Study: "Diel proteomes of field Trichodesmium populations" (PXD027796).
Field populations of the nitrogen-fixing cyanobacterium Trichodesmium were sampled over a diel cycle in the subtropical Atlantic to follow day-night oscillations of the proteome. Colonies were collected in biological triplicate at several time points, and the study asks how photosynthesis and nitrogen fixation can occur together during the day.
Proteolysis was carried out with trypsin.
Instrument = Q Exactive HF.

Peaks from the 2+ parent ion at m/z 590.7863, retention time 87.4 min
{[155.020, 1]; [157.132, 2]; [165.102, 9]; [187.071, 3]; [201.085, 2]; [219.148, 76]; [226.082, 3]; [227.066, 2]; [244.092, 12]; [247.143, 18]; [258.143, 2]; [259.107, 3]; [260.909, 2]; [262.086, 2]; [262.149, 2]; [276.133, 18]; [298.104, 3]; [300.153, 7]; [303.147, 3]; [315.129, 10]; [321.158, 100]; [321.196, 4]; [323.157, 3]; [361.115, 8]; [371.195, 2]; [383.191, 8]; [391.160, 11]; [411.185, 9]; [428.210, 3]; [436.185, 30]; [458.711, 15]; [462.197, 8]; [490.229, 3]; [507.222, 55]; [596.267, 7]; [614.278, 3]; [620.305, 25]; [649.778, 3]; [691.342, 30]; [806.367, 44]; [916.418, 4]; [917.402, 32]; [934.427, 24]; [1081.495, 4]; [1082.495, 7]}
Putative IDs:
1. VFQDALADC(+71.04)K (leaning, 75%)
2. anything else (doubtful, 25%)
Measured neutral mass: 1179.558 Da
Fragment annotation: 321.158 y2 +C(+71.04)K, 436.185 y3 +D, 507.222 y4 +A, 620.305 y5 +L, 691.342 y6 +A, 806.367 y7 +D, 934.427 y8 +Q, 1081.495 y9 +F, 247.143 b2 +VF, 490.229 b4 +QD, 303.147 y2-18, 916.418 y8-18, 917.402 y8-17, 458.711 y8-18^2, 219.148 a2, 187.071 internal-DA, 244.092 internal-QD, 276.133 internal-FQ, 300.153 internal-DAL, 315.129 internal-QDA, 361.115 internal-ADC(+71.04), 391.160 internal-FQD, 428.210 internal-QDAL, 462.197 internal-FQDA